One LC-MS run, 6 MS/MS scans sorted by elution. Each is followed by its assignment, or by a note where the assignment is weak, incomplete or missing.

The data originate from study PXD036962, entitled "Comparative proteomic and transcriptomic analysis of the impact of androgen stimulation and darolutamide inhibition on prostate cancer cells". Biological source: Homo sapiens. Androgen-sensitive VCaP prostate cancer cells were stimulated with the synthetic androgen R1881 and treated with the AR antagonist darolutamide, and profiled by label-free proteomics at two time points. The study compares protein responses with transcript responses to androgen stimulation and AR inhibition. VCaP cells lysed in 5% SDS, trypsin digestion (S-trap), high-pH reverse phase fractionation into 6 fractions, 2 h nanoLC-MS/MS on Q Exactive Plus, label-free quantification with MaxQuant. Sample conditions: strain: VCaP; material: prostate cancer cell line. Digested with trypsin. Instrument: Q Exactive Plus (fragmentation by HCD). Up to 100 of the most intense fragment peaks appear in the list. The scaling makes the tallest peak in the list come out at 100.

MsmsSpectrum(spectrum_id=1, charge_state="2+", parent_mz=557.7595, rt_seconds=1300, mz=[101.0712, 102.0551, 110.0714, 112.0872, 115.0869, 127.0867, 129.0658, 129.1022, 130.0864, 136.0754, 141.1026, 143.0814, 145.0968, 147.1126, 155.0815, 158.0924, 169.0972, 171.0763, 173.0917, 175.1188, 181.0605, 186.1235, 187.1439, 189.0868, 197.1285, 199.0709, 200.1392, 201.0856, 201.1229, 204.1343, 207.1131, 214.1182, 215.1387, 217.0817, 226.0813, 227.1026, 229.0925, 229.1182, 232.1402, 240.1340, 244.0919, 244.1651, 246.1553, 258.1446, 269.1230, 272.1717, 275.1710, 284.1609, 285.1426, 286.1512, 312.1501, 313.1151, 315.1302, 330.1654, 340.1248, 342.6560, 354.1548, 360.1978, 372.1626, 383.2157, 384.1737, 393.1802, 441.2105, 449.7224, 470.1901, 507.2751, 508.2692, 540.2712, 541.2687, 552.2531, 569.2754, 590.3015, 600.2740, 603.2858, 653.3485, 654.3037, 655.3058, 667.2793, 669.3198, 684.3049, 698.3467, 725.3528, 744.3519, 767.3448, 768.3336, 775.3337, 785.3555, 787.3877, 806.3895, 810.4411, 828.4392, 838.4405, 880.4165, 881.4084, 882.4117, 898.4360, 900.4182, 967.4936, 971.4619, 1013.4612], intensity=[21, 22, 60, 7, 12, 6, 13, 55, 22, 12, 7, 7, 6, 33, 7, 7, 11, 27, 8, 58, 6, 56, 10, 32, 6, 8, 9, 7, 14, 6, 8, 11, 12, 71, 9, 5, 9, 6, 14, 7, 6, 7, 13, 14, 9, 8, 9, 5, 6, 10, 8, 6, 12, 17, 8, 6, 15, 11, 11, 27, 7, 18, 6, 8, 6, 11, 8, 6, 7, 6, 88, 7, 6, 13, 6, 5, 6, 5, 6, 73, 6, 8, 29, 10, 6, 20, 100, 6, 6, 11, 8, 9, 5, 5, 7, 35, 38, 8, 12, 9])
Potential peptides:
1. TDLTN[Deamidated]GEHAR (prob. 99%)
Formula: C44H71N15O19
Matched intensity: 48%
Cleavages seen: 8 of 9
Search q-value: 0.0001
Protein's organism: Homo sapiens
Explained peaks: 175.1188 [y1+], 246.1553 [y2+], 383.2157 [y3+], 569.2754 [y5+], 285.1426 [y5++], 684.3049 [y6+], 342.6560 [y6++], 785.3555 [y7+], 393.1802 [y7++], 898.4360 [y8+], 449.7224 [y8++], 1013.4612 [y9+], 217.0817 [b2+], 330.1654 [b3+], 158.0924 [y1-NH3+], 552.2531 [y5-NH3+], 667.2793 [y6-NH3+], 767.3448 [y7-H2O+], 384.1737 [y7-H2O++], 881.4084 [y8-NH3+], 441.2105 [y8-NH3++], 199.0709 [b2-H2O+], 189.0868 [a2+], 187.1439 [int. LT-CO], 197.1285 [int. LT-H2O], 201.1229 [int. DL-CO], 215.1387 [int. LT], 229.1182 [int. DL], 102.0551 [imm E], 110.0714 [imm H], 112.0872 [imm R-NH3]

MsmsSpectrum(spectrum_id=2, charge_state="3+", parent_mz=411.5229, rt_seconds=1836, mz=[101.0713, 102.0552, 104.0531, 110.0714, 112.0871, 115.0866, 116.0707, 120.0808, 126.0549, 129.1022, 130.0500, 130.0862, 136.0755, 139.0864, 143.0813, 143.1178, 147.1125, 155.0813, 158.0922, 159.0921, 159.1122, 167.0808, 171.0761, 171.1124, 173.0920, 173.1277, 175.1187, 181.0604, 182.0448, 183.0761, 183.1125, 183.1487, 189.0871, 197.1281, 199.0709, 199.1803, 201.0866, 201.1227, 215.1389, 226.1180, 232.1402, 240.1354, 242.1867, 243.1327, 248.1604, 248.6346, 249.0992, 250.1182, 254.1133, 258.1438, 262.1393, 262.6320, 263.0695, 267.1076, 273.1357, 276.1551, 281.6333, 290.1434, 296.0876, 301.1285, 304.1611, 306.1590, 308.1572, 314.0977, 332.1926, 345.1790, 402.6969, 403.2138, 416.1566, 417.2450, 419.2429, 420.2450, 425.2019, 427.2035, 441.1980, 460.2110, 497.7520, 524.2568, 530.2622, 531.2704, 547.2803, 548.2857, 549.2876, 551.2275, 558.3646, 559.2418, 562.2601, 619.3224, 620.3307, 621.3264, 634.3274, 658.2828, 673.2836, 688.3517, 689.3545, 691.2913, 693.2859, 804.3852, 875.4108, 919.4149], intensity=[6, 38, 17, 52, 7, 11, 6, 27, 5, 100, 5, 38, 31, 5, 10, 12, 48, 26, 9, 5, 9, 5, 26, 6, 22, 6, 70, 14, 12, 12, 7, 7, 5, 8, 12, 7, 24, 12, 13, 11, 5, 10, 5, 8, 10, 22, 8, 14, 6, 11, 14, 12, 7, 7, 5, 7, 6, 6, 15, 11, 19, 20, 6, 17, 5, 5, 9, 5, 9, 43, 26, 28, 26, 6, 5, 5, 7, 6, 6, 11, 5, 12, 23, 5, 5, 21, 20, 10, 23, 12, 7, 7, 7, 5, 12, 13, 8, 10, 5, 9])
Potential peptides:
1. DGGTPDSGQELR with an M+1 precursor (prob. 35%)
2. other (prob. 65%)
Explained peaks: 175.1187 [y1+], 417.2450 [y3+], 689.3545 [y6+], 345.1790 [y6++], 804.3852 [y7+], 402.6969 [y7++], 530.2622 [y10++], 158.0922 [y1-NH3+], 101.0713 [imm Q], 102.0552 [imm E], 112.0871 [imm R-NH3]

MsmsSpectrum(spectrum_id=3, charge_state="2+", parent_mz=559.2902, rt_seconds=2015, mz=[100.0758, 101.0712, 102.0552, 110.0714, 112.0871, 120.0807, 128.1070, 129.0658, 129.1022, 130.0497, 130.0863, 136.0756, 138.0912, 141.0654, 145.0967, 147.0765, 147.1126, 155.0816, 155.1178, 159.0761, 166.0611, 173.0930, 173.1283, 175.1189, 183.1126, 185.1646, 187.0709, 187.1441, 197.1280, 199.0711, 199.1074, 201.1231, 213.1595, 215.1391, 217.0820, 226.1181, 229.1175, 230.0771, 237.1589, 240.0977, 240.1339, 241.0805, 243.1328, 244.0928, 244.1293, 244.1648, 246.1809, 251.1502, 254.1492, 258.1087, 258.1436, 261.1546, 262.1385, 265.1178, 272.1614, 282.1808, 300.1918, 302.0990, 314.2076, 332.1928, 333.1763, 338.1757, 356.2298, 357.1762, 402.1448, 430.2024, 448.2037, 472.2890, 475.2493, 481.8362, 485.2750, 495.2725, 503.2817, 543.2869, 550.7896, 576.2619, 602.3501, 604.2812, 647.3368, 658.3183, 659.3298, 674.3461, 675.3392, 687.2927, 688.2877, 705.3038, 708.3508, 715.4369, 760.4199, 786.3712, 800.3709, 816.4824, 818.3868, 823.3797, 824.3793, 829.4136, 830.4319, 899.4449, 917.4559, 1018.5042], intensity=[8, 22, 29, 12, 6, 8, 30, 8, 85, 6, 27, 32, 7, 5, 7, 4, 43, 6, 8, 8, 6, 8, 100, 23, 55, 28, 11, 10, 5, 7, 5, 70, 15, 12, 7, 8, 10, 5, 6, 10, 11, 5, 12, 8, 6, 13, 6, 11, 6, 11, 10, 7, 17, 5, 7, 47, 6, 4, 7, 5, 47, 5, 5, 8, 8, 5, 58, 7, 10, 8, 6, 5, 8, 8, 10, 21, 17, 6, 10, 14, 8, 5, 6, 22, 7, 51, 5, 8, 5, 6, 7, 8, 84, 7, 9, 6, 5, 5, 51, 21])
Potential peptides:
1. VTVLEQN[Deamidated]GEK (prob. 99%)
Formula: C47H80N12O19
Matched intensity: 63%
Cleavages seen: 8 of 9
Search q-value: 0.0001
Protein's organism: Homo sapiens
Explained peaks: 147.1126 [y1+], 333.1763 [y3+], 448.2037 [y4+], 576.2619 [y5+], 705.3038 [y6+], 818.3868 [y7+], 917.4559 [y8+], 1018.5042 [y9+], 201.1231 [b2+], 300.1918 [b3+], 129.1022 [y1-H2O+], 130.0863 [y1-NH3+], 258.1436 [y2-H2O+], 687.2927 [y6-H2O+], 800.3709 [y7-H2O+], 899.4449 [y8-H2O+], 183.1126 [b2-H2O+], 282.1808 [b3-H2O+], 173.1283 [a2+], 159.0761 [int. GE-CO], 185.1646 [int. VL-CO], 187.0709 [int. GE], 213.1595 [int. VL], 215.1391 [int. LE-CO], 240.0977 [int. EQ-H2O], 243.1328 [int. LE], 244.0928 [int. QN[Deamidated]], 258.1087 [int. EQ], 302.0990 [int. N[Deamidated]GE], 314.2076 [int. TVL], 101.0712 [imm Q], 102.0552 [imm E]

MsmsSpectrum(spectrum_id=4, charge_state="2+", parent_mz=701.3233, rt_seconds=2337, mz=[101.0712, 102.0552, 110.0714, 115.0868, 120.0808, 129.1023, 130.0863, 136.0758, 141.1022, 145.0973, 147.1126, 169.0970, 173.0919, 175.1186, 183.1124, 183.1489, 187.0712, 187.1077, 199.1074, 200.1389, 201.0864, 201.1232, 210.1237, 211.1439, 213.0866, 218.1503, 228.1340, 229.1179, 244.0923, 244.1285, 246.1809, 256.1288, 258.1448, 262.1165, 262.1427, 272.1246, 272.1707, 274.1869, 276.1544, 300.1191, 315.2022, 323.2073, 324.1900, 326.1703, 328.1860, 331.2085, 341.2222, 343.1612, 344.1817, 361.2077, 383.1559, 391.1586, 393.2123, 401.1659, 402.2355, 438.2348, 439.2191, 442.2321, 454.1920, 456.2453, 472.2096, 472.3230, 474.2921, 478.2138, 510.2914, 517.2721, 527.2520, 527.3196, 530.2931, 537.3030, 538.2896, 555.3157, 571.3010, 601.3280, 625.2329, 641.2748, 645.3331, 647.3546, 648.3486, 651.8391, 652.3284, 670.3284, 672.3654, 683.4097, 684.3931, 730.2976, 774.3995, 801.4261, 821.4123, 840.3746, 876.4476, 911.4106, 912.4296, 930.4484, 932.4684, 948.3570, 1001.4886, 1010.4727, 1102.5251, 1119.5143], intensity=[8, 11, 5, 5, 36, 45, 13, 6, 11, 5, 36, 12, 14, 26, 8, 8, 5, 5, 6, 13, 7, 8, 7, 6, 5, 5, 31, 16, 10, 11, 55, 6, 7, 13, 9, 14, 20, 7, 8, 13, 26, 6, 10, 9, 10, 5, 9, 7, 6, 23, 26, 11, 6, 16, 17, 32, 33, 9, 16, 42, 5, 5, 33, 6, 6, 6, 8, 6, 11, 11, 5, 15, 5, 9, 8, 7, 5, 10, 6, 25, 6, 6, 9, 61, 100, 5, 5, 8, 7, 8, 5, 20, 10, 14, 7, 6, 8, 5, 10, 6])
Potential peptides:
1. [Formyl]-GDVTAEEAAGASPAK (prob. 90%)
Formula: C57H92N16O25
Matched intensity: 29%
Cleavages seen: 10 of 14
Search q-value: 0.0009
Protein's organism: Homo sapiens
Explained peaks: 147.1126 [y1+], 218.1503 [y2+], 315.2022 [y3+], 402.2355 [y4+], 530.2931 [y6+], 601.3280 [y7+], 672.3654 [y8+], 930.4484 [y10+], 1001.4886 [y11+], 1102.5251 [y12+], 300.1191 [b3+], 401.1659 [b4+], 472.2096 [b5+], 730.2976 [b7+], 129.1023 [y1-H2O+], 130.0863 [y1-NH3+], 200.1389 [y2-H2O+], 201.1232 [y2-NH3+], 456.2453 [y5-NH3+], 912.4296 [y10-H2O+], 383.1559 [b4-H2O+], 454.1920 [b5-H2O+], 272.1246 [a3+], 256.1288 [int. ASP], 102.0552 [imm E]

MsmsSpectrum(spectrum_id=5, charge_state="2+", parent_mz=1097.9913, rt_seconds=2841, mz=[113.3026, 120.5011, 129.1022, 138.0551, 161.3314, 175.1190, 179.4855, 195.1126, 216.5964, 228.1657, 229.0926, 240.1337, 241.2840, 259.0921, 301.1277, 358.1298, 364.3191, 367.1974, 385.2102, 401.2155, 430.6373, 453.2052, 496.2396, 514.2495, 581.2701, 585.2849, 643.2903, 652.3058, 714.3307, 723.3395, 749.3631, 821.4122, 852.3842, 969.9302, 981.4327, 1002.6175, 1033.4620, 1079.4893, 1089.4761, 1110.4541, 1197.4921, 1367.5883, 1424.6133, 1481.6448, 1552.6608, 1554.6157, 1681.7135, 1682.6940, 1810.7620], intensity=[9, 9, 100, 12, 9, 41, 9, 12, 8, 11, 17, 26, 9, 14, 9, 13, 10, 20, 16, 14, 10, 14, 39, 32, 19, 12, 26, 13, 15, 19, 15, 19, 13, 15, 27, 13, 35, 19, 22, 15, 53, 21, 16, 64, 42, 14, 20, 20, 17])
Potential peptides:
1. [Formyl]-VEKEEAGGGISEEEAAQYDR (prob. 90%)
Formula: C90H139N25O39
Matched intensity: 58%
Cleavages seen: 16 of 19
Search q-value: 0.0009
Protein's organism: Homo sapiens
Explained peaks: 175.1190 [y1+], 453.2052 [y3+], 581.2701 [y4+], 652.3058 [y5+], 723.3395 [y6+], 852.3842 [y7+], 981.4327 [y8+], 1110.4541 [y9+], 1197.4921 [y10+], 1367.5883 [y12+], 1424.6133 [y13+], 1481.6448 [y14+], 1552.6608 [y15+], 1681.7135 [y16+], 1810.7620 [y17+], 969.9302 [y18++], 385.2102 [b3+], 514.2495 [b4+], 643.2903 [b5+], 714.3307 [b6+], 367.1974 [b3-H2O+], 496.2396 [b4-H2O+], 1089.4761 [parent-NH3++], 259.0921 [int. EE]

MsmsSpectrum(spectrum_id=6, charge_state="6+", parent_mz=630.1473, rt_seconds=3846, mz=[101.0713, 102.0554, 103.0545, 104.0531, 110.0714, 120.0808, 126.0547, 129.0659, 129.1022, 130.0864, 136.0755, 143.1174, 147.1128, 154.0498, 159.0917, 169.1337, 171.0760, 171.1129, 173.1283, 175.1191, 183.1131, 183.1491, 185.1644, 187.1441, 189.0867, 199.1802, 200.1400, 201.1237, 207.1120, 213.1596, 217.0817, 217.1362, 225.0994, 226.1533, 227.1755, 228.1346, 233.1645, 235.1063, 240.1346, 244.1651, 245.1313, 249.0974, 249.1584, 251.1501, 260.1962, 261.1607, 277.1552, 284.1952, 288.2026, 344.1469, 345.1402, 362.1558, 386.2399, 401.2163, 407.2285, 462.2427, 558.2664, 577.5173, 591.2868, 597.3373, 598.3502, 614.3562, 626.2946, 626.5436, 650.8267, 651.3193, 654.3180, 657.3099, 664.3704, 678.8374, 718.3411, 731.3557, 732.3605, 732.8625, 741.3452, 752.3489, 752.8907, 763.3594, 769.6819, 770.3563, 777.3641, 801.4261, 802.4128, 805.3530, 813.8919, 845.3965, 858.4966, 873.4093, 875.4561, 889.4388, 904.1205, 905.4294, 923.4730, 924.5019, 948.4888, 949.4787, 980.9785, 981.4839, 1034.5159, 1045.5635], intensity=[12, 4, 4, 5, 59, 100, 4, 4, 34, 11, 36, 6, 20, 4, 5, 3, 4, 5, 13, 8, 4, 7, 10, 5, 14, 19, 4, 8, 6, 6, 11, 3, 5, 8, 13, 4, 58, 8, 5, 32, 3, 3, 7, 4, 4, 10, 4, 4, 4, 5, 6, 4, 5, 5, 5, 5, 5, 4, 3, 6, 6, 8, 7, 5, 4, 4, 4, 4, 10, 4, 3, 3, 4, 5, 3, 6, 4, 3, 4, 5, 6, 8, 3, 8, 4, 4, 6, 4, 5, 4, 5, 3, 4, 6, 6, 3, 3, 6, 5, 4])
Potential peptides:
1. FISEQVSHHPPISAFHSEGLNHDFLFHGSIYPK with an M+1 precursor (prob. 75%)
2. FISEQVSHHPPISAFHSEGLN[Deamidated]HDFLFHGSIYPK (prob. 5%)
3. other (prob. 20%)
Deamidation and a 13C precursor both add about 1 Da.
Explained peaks, assuming the first: 147.1128 [y1+], 244.1651 [y2+], 407.2285 [y3+], 664.3704 [y6+], 801.4261 [y7+], 401.2163 [y7++], 948.4888 [y8+], 980.9785 [y17++], 654.3180 [y17+++], 904.1205 [y24+++], 261.1607 [b2+], 905.4294 [b24+++], 129.1022 [y1-H2O+], 130.0864 [y1-NH3+], 226.1533 [y2-H2O+], 233.1645 [a2+], 143.1174 [int. GL-CO], 171.1129 [int. GL], 173.1283 [int. IS-CO], 183.1131 [int. IS-H2O], 189.0867 [int. SE-CO], 200.1400 [int. QV-CO], 201.1237 [int. IS], 217.0817 [int. SE], 225.0994 [int. SH], 228.1346 [int. QV], 249.1584 [int. IY-CO], 277.1552 [int. IY], 344.1469 [int. SHH-H2O], 345.1402 [int. SEQ], 362.1558 [int. SHH], 101.0713 [imm Q], 102.0554 [imm E], 110.0714 [imm H], 120.0808 [imm F], 136.0755 [imm Y], 981.4839 [y17++ M+1]